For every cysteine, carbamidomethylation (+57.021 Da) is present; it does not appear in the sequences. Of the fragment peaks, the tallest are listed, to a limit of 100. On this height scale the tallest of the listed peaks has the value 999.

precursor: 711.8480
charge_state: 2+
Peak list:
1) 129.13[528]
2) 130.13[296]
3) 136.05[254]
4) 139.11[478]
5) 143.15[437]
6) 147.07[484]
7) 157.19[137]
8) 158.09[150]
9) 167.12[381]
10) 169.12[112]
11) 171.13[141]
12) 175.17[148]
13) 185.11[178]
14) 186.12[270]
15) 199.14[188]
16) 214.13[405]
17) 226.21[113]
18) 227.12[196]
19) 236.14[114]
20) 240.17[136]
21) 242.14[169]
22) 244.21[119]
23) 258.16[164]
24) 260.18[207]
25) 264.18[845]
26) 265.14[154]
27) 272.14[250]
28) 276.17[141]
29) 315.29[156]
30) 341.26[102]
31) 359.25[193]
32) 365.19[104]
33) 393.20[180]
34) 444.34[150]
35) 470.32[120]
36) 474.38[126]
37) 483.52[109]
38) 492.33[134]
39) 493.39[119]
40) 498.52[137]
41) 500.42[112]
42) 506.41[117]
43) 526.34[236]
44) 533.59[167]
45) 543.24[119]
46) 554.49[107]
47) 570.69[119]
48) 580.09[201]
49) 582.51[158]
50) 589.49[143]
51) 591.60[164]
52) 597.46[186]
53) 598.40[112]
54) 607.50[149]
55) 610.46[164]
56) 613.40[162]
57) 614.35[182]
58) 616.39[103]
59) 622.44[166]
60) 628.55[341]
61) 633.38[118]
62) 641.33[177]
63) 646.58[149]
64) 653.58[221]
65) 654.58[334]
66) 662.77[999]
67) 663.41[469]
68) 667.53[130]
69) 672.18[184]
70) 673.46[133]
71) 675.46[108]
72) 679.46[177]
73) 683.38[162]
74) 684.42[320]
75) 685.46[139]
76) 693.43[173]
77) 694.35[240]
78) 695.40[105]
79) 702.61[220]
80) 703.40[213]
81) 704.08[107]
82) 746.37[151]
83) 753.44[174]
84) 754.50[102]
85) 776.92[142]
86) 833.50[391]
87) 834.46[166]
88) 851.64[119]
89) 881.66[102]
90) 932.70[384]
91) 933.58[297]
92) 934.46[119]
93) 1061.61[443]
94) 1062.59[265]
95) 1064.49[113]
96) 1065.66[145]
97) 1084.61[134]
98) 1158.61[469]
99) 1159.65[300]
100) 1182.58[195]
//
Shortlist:
1. NAEEKS(+79.97)PLDVLK [0.99]
PTMs: phosphorylation on S6 | Formula: C58H100N15O24P | Monoisotopic mass: 1421.6803 Da | Explained intensity: 23% | Cleavages seen: 8 of 11
Assignments:
ion	m/z
prec-98(2+)	662.77
y1-18	129.13
y1	147.07
y6	684.42
b2	186.12
y2	260.18
y3	359.25
b6-98	641.33
y7-98	753.44
y2-18	242.14
b3	315.29
a2	158.09
b4	444.34
b10-98	1065.66
y6 M+1	685.46
y4	474.38
b9	1064.49
b2-17	169.12
y7-98 M+1	754.50
y8-98	881.66
y3-18	341.26

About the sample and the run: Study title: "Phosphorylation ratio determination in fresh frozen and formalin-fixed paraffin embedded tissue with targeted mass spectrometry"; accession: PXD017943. The sample is from Homo sapiens. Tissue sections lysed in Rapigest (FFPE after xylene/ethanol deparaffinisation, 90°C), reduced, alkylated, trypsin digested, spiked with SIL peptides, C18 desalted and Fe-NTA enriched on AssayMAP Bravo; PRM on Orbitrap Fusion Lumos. Sample details: material: fresh frozen brain tissue; clinical group: normal brain. Run on Orbitrap Fusion Lumos. The fragment scans are low resolution (about ±0.5 m/z).